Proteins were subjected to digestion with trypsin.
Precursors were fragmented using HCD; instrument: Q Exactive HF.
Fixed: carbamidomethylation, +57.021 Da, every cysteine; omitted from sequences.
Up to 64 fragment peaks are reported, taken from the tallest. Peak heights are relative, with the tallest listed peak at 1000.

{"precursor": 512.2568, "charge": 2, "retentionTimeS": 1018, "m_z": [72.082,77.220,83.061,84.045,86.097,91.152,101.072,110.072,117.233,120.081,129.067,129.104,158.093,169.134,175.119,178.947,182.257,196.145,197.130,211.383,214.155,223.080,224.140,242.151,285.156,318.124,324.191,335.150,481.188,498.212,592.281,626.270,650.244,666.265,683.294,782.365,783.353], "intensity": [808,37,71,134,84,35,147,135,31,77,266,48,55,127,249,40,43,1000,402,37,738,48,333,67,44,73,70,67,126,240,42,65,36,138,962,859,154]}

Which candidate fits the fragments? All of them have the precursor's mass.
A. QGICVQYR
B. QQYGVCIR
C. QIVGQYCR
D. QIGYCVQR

QIVGQYCR (C). A count of matched b and y ions gives 1 for A, 1 for B, 7 for C and 3 for D.

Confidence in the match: very high
Explained peaks: y5 at 683.294, y6 at 782.365, V immonium at 72.082, a2 at 214.155, b2-H2O at 224.140, y1 at 175.119, y3 at 498.212, a1 at 101.072, y5-NH3 at 666.265, Q-NH3 immonium at 84.045, y3-NH3 at 481.188, L/I immonium at 86.097, y2-NH3 at 318.124, b3-NH3 at 324.191, b2 at 242.151, y2 at 335.150, y4 at 626.270, y1-NH3 at 158.093, internal VGQ at 285.156